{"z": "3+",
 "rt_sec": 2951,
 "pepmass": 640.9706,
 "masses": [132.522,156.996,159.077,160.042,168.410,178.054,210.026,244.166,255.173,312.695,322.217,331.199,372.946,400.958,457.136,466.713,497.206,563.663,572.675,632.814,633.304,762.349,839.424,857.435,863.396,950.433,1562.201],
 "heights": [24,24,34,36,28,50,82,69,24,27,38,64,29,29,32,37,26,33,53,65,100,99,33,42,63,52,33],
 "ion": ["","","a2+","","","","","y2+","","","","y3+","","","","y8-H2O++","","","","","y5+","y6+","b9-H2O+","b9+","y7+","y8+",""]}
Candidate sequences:
1. GEIKPSSGTNSTEC[Propionamide]QSPK - 40%

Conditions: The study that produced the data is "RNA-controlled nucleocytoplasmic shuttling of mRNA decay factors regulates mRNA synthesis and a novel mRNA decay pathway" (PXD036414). Material from Saccharomyces cerevisiae was analysed. The study asks how nucleocytoplasmic shuttling of the yeast mRNA decay factor Xrn1, imported by the karyopherin Kap120 through two nuclear localization sequences, controls mRNA synthesis and decay. Proteomics runs profile the interactome of FLAG-tagged Xrn1 purified from yeast. Recorded for this sample: treatment: anti-FLAG pull-down (bait Xrn1-FLAG); extract: SDS-PAGE in-gel tryptic digest. Cleaved with trypsin. Spectra from Q Exactive, fragmentation method HCD.